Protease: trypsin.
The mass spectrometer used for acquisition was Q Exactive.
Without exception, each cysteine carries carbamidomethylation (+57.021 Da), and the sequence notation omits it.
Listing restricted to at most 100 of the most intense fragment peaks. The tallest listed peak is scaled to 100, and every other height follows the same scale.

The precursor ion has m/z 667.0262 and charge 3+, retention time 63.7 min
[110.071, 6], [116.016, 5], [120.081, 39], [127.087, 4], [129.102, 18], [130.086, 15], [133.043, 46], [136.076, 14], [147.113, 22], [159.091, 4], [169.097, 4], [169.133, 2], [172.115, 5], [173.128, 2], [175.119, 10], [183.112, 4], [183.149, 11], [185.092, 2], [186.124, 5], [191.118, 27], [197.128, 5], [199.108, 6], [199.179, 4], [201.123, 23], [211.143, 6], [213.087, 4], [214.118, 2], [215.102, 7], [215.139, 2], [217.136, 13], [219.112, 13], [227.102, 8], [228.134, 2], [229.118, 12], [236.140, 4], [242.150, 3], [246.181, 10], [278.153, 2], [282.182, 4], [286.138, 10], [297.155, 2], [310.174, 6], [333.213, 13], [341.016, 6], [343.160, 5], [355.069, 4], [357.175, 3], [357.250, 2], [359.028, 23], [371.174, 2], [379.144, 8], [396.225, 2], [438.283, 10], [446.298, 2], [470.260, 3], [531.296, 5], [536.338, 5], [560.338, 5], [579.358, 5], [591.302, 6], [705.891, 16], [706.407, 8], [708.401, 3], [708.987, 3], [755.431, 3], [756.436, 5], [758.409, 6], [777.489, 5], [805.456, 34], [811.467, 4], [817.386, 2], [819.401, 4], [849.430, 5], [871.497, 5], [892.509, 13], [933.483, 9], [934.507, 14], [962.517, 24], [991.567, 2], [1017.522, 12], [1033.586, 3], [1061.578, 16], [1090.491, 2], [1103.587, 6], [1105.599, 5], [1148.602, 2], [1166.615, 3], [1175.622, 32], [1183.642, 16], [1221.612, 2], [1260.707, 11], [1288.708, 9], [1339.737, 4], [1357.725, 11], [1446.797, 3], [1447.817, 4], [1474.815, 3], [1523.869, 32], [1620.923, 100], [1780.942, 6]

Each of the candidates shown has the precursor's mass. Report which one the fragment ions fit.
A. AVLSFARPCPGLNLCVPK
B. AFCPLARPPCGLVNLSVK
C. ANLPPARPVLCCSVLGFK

Choose B, AFCPLARPPCGLVNLSVK.

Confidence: firm, 99%
Interpreted peaks: y1 at 147.113 | y2 at 246.181 | y3 at 333.213 | y4 at 446.298 | y5 at 560.338 | y11 at 1183.642 | y12 at 1339.737 | y13 2+ at 705.891 | y14 at 1523.869 | y15 at 1620.923 | y16 at 1780.942 | b2 at 219.112 | b3 at 379.144 | y1-H2O at 129.102 | y1-NH3 at 130.086 | y4-NH3 2+ at 215.139 | y11-NH3 at 1166.615 | a2 at 191.118 | PLA internal at 282.182 | CPL internal at 371.174 | PLAR internal at 438.283 | imm(F) at 120.081 | imm(C(cam)) at 133.043
Another precursor seems to contribute: GPWIHPEIDNPEYTPDPELYKR, charge 4, m/z 667.33; its peaks: y1 at 175.119 | y4 at 579.358 | b5 at 591.302 | y5 at 708.401 | y6 at 805.456